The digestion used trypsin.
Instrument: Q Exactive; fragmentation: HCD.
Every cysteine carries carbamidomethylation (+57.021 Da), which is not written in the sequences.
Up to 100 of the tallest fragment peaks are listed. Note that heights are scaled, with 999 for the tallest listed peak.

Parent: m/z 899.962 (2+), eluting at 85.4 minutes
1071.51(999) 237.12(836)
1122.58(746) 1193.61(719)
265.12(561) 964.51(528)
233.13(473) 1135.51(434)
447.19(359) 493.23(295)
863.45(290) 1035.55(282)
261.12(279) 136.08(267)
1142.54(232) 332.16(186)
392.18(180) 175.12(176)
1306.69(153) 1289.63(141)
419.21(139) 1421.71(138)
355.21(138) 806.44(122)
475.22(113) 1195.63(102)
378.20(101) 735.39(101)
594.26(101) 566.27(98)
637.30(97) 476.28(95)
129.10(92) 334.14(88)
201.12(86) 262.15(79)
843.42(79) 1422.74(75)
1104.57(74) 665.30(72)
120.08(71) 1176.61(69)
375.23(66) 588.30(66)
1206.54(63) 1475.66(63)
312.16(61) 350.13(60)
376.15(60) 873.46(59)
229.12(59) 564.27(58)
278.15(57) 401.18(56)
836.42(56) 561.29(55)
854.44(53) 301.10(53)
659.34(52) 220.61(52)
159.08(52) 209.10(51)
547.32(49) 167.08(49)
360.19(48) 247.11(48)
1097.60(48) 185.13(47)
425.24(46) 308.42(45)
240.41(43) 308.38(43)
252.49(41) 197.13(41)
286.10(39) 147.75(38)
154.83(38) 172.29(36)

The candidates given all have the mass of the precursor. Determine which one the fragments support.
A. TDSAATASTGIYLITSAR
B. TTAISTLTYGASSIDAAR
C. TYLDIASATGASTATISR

C, peptide TYLDIASATGASTATISR.

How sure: 0.99
Matched peaks: y1+ = 175.12, y2+ = 262.15, y3+ = 375.23, y4+ = 476.28, y5+ = 547.32, y7+ = 735.39, y8+ = 806.44, y9+ = 863.45, y10+ = 964.51, y11+ = 1035.55, y12+ = 1122.58, y13+ = 1193.61, y14+ = 1306.69, y15+ = 1421.71, b2+ = 265.12, b3+ = 378.20, b4+ = 493.23, y12-H2O+ = 1104.57, y13-NH3+ = 1176.61, b2-H2O+ = 247.11, b3-H2O+ = 360.19, b4-H2O+ = 475.22, b5-H2O+ = 588.30, b6-H2O+ = 659.34, a2+ = 237.12, AS internal = 159.08, IA internal = 185.13, IS internal = 201.12, LD internal = 229.12, YLD internal = 392.18, imm Y = 136.08